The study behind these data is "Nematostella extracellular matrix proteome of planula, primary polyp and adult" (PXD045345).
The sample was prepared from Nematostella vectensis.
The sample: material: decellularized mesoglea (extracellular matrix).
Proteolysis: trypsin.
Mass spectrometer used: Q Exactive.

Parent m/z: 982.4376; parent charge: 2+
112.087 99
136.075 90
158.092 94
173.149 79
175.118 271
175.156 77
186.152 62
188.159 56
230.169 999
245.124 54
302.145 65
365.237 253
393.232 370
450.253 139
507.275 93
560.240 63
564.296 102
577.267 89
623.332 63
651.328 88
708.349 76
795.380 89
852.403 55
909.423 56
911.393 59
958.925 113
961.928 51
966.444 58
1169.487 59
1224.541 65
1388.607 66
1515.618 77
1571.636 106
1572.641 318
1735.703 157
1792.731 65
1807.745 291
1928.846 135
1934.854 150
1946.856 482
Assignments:
y1	175.118
y7	577.267
y11	911.393
y15	1169.487
b7	795.380
b8	852.403
b9	909.423
b10	966.444
b14	1224.541
y1-NH3	158.092
y2-NH3	245.124
y3-NH3	302.145
y7-NH3	560.240
y19-H2O	1515.618
y20-H2O	1572.641
immonium R-NH3	112.087
immonium Y	136.075
tag ion	230.169
Rank 1: [TMT6plex]-GSGGSYGGGGSGGGYGGGSGSR (prob. 90%)
Modifications: a TMT 6/10/11-plex tag on the N-terminus | Molecular formula: C75[13C]4H119N26[15N]O32 | Monoisotopic mass: 1962.8619 Da | Explained intensity: 46% | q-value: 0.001 | Protein match: Keratin, type I cytoskeletal 9 (KRT9, P35527) | Position in protein: 492-513 | Organism: Homo sapiens | Precursor neutral mass: 1962.861 Da